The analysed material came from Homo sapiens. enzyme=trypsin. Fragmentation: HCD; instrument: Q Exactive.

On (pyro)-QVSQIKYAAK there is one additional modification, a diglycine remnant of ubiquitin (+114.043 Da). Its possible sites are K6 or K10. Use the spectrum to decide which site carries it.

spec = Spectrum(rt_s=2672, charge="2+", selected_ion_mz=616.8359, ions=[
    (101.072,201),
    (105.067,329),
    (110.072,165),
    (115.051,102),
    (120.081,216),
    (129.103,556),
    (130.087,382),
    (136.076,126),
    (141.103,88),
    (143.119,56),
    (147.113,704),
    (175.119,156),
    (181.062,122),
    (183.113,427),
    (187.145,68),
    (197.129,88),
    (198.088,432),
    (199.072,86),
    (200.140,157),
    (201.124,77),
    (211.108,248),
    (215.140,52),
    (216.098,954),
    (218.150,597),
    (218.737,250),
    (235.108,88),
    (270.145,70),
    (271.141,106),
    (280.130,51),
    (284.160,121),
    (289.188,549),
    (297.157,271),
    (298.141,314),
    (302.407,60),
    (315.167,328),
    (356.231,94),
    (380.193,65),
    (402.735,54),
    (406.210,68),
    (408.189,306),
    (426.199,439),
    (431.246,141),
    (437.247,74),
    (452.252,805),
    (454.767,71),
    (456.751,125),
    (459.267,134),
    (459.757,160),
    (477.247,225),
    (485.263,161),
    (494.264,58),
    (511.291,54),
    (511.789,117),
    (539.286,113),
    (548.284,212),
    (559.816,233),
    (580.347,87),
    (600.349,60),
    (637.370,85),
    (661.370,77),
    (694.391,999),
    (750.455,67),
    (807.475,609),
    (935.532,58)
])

The modified residue is K6: (pyro)-QVSQIK(gg)YAAK. The signal assigned to y1 at 147.113, y2 at 218.150 and y4 at 452.252 is compatible with K6 and not with K10.

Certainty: 99%
What each peak is: {"101.07": "immonium Q", "129.10": "y1-H2O", "130.09": "y1-NH3", "136.08": "immonium Y", "147.11": "y1", "183.11": "a2", "198.09": "int SQ-H2O", "200.14": "y2-H2O", "201.12": "y2-NH3", "211.11": "b2", "216.10": "int SQ", "218.15": "y2", "235.11": "int YA", "270.15": "a3", "280.13": "b3-H2O", "289.19": "y3", "297.16": "int VSQ-H2O", "298.14": "b3", "315.17": "int VSQ", "356.23": "int IK(gg)", "406.21": "int K(gg)Y", "408.19": "b4-H2O", "426.20": "b4", "452.25": "y4", "459.76": "y7-NH3++", "477.25": "int K(gg)YA", "511.29": "a5", "511.79": "y8++", "539.29": "b5", "548.28": "int K(gg)YAA", "694.39": "y5", "807.48": "y6", "935.53": "y7"}